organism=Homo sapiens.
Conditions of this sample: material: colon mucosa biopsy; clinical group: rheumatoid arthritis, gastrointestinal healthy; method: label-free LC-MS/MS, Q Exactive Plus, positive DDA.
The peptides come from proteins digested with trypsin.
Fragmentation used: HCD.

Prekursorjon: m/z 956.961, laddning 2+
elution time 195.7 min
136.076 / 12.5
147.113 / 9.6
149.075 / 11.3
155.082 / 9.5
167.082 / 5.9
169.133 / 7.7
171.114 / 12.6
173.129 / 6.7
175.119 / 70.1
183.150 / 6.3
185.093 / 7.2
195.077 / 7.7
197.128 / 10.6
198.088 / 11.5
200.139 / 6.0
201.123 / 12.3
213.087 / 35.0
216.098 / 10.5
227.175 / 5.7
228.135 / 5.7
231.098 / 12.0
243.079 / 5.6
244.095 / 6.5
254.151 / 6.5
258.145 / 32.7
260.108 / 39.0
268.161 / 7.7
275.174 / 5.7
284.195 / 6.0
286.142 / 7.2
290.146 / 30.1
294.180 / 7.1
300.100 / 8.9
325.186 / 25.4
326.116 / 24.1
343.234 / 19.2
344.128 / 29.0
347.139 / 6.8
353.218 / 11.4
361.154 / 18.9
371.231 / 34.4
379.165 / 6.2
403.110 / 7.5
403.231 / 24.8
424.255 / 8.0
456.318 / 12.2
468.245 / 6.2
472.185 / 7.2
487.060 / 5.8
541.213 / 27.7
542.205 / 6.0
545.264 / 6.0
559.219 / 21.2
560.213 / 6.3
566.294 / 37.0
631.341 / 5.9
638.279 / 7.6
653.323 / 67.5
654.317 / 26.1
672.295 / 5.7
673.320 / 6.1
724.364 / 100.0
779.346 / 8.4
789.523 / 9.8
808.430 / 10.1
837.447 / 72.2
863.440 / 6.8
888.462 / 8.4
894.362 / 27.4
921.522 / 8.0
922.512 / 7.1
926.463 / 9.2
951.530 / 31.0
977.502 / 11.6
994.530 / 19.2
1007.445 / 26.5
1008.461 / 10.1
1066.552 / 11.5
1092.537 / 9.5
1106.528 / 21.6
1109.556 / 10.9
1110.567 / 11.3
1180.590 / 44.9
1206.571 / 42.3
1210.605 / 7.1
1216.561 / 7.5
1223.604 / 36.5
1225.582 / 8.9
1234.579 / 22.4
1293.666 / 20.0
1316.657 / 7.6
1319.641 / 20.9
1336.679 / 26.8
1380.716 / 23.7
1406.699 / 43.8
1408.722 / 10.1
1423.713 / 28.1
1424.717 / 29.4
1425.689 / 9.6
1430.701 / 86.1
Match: ETMQSLNDR[+0.9840]LASYLDR
Confidence: 0.99
Alternative assignments: none found
Elemental formula: C79H129N23O30S
Theoretical neutral mass: 1911.8996 Da
Share of listed intensity explained: 50%
Taxon: Homo sapiens
Residues the ladder does not order: E1-T2, M3-Q4
Fragment annotation: {"imm Y": 136.076, "int(SL-28)": 173.129, "y1": 175.119, "int(QS-18)": 198.088, "int(LN-28)": 200.139, "int(SL)": 201.123, "b2-18": 213.087, "int(QS)": 216.098, "int(LN)": 228.135, "b2": 231.098, "int(MQ)": 260.108, "y2": 290.146, "b3-18": 344.128, "int(MQS)": 347.139, "int(TMQ)": 361.154, "y3": 403.231, "b4-18": 472.185, "b5-18": 559.219, "y4": 566.294, "y5": 653.323, "y6": 724.364, "y7": 837.447, "y8-17": 977.502, "y8": 994.530, "y9-17": 1092.537, "y9": 1109.556, "y9 M+1": 1110.567, "y10-17": 1206.571, "y10": 1223.604, "y11": 1336.679, "y12-17": 1406.699, "y12": 1423.713, "y12 M+1": 1424.717}